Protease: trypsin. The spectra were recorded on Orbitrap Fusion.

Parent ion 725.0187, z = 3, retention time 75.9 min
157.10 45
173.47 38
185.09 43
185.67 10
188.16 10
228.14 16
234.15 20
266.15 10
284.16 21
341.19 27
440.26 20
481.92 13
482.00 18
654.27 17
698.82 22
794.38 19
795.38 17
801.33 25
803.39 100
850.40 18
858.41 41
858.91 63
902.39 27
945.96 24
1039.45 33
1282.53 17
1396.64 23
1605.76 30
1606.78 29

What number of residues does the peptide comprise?
Number of residues: 20.

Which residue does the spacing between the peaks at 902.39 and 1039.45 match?
Here the gap is 137.06, a match for histidine (H) with its residue mass of 137.06.

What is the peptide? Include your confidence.
SPVGVQPILNEHTFC(+58.01)AGMSK, 99%

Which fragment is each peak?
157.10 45 a2
173.47 38 ?
185.09 43 b2
185.67 10 ?
188.16 10 ?
228.14 16 VQ internal
234.15 20 y2
266.15 10 b3-H2O
284.16 21 b3
341.19 27 b4
440.26 20 b5
481.92 13 ?
482.00 18 ?
654.27 17 y6
698.82 22 ?
794.38 19 y14-H2O++
795.38 17 ?
801.33 25 y7
803.39 100 y14++
850.40 18 ?
858.41 41 y15-H2O++
858.91 63 y15-NH3++
902.39 27 y8
945.96 24 ?
1039.45 33 y9
1282.53 17 y11
1396.64 23 ?
1605.76 30 y14
1606.78 29 ?

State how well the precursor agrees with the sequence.
Referenced to the computed m/z of 725.0187, the error is 0.0 ppm.

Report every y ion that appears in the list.
y2, y6, y7, y8, y9, y11 and y14.

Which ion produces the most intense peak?
m/z: 803.39 | Ion: y14++ | Description: the last 14 residues (PILNEHTFCAGMSK), charge 2+

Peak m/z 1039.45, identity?
Assignment for m/z 1039.45: y9, i.e. the last 9 residues (HTFCAGMSK), charge 1+.